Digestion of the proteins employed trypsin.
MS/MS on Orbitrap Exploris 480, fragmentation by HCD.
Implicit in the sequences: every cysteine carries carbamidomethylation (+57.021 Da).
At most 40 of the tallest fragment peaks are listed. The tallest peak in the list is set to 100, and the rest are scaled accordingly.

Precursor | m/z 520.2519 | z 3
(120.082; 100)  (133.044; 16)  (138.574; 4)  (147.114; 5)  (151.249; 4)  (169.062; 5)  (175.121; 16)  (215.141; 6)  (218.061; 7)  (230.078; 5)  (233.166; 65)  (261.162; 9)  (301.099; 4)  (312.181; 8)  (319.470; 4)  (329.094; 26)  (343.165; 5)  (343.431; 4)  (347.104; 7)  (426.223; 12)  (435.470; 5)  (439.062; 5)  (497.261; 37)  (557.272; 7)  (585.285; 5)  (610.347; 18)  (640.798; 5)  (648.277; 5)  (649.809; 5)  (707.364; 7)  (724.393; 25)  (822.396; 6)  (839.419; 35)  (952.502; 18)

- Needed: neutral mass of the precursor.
  From (m/z − 1.00728) × 3 we get 1557.734 Da.

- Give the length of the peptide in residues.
  13 amino acid residues.

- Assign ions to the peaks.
  120.082 = imm(F) | 133.044 = imm(C(cam)) | 175.121 = y1 | 218.061 = GC internal | 230.078 = DN internal | 233.166 = a2 | 261.162 = b2 | 312.181 = y2 | 329.094 = EGC-H2O internal | 343.165 = LDN internal | 347.104 = EGC internal | 426.223 = y3 | 497.261 = y4 | 585.285 = y10^2 | 610.347 = y5 | 640.798 = y11-H2O^2 | 649.809 = y11^2 | 707.364 = y6-NH3 | 724.393 = y6 | 822.396 = y7-NH3 | 839.419 = y7 | 952.502 = y8

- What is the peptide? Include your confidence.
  {"FIEGCLDNLANHR": "99%"}

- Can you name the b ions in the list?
  b2.

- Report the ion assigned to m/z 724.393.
  Ion y6 is the peak at m/z 724.393: the last 6 residues (NLANHR), charge 1+.